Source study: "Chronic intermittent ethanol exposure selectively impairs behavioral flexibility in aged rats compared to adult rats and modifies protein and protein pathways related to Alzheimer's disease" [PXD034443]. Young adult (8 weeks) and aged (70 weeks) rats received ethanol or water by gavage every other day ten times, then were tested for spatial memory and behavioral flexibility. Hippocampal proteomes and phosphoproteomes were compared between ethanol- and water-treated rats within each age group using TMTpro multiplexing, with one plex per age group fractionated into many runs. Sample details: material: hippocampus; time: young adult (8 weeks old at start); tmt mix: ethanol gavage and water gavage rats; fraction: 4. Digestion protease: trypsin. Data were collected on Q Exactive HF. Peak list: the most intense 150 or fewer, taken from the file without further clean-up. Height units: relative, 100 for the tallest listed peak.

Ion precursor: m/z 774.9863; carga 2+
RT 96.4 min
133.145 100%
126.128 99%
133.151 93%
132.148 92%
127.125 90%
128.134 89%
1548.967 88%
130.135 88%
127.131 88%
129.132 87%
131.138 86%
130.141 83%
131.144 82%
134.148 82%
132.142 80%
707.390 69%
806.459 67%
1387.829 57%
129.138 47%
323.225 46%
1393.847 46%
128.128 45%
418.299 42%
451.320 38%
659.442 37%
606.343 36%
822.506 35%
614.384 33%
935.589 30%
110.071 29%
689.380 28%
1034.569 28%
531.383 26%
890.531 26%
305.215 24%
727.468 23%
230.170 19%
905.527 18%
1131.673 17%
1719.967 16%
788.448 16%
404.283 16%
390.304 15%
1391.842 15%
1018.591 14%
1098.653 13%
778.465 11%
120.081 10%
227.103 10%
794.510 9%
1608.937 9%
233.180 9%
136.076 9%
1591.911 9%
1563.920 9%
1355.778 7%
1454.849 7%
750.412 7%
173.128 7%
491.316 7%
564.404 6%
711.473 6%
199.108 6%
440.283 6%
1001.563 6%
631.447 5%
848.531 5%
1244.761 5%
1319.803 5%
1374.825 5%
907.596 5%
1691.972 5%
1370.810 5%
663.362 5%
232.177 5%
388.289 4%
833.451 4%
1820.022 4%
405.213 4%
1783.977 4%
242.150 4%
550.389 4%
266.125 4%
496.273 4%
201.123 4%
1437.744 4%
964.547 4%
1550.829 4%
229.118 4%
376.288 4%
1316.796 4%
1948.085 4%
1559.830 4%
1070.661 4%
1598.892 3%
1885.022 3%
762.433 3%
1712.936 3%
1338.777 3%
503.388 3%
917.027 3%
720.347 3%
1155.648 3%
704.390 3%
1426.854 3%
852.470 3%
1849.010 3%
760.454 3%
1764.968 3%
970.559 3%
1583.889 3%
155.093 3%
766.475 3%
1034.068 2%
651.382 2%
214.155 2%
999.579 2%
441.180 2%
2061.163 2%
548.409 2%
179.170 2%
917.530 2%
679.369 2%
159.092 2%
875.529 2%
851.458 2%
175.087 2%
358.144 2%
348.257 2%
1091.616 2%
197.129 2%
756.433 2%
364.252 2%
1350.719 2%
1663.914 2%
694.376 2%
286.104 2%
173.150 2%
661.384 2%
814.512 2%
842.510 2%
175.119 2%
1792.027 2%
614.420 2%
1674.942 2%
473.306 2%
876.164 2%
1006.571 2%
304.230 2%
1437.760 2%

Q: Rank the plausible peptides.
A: [TMTpro]-LLQYLYK[TMTpro], probability 99%

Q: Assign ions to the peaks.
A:
133.15 → tag reporter
126.13 → tag reporter
133.15 → tag reporter
132.15 → tag reporter
127.13 → tag reporter
128.13 → tag reporter
1548.97 → parent
130.14 → tag reporter
127.13 → tag reporter
129.13 → tag reporter
131.14 → tag reporter
130.14 → tag reporter
131.14 → tag reporter
134.15 → tag reporter
132.14 → tag reporter
129.14 → tag reporter
128.13 → tag reporter
418.30 → b(1)
451.32 → y(1)
659.44 → b(3)
822.51 → b(4)
614.38 → y(2)
935.59 → b(5)
531.38 → b(2)
890.53 → y(4)
305.22 → tag ion
727.47 → y(3)
1131.67 → y(6)
390.30 → a(1)
1018.59 → y(5)
1098.65 → b(6)
794.51 → a(4)
136.08 → imm Y
1001.56 → y(5)-17
631.45 → a(3)
907.60 → a(5)
405.21 → internal LQY
1070.66 → a(6)
503.39 → a(2)
766.48 → parent-17^2

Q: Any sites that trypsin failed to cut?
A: Missed cleavages: none.

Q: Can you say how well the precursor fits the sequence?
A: The deviation from the calculated m/z of 774.9859 is +0.5 ppm.

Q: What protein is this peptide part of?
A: Heat shock 70 kDa protein 13 (Hspa13, O35162), residues 263 to 269.

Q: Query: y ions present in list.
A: y1, y2, y3, y4, y5 and y6.